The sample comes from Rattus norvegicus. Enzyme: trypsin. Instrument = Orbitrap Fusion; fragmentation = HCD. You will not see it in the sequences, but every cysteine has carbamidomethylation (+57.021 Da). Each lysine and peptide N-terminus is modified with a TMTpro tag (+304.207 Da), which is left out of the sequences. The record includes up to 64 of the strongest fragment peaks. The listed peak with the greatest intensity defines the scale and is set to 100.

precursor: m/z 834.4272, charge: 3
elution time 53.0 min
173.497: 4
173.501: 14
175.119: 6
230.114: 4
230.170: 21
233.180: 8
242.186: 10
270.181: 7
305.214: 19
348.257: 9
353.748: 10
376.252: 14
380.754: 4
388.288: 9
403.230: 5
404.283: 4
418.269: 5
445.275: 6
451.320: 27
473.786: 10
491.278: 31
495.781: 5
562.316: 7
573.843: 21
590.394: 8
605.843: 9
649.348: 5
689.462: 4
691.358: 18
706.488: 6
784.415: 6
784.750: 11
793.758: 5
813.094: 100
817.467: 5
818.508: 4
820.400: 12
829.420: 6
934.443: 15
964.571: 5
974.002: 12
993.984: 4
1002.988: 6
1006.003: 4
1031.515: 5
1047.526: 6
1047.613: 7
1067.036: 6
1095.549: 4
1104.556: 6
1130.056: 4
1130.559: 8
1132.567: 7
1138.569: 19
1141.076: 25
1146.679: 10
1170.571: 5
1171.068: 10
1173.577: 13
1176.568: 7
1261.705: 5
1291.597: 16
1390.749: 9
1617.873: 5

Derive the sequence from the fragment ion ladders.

The neutral mass of the precursor (m/z 834.4272, 3+) is 2500.260 Da.

The y series goes from the C-terminus, and its starting value is water plus a proton (19.018):
y1 451.320: +432.302 = K(+304.21)
y3 706.488: +255.168 = a gap, perhaps R + V
y5 964.571: +258.083 = perhaps E + E
Gap from the last y ion to MH+: 1536.70 = an open gap

Beginning at a proton (1.007), read the b ions from the N-terminus:
b1 376.252: +375.245 = A with the terminal +304.21
b2 491.278: +115.026 = D
b3 562.316: +71.038 = A
b4 691.358: +129.042 = E
b5 820.400: +129.042 = E
b6 934.443: +114.043 = N
b7 1047.526: +113.083 = L/I
b8 1176.568: +129.042 = E
b9 1291.597: +115.029 = D

Between the cleavages of b 1291.597 and y 964.571, by the precursor mass: 246.11 = a gap, perhaps M(+15.99) + V

What the steps support is ADAEENLED{246.11}{258.083}{255.168}K; they leave the rest open. Any L could be I.

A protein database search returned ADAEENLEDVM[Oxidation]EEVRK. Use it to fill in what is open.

The gap of 246.11 is VM[Oxidation], calculated 246.104.
The gap of 258.083 is EE, calculated 258.085.
The gap of 255.168 is VR, calculated 255.170.
Calculated mass 2500.261 Da; observed 2500.260 Da.

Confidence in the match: 99%
Fragment ions:
precursor-CH4SO^3: 813.094
b2: 491.278
y1: 451.320
y7-CH4SO^2: 573.843
intact tag: 305.214
b4: 691.358
b9: 1291.597
b6: 934.443
b1: 376.252
y14-CH4SO^2: 974.002
b5: 820.400
y7-CH4SO: 1146.679
y3^2: 353.748
y5-H2O^2: 473.786
a1: 348.257
y9-CH4SO: 1390.749
y7^2: 605.843
y2-NH3: 590.394
b8: 1176.568
y6-CH4SO: 1047.613
b3: 562.316
y3: 706.488
y10^2: 784.415
b7: 1047.526
y11-CH4SO: 1617.873
y4^2: 418.269
y5: 964.571
y8-CH4SO: 1261.705
y14^2: 1006.003
y3-NH3: 689.462
y4-NH3: 818.508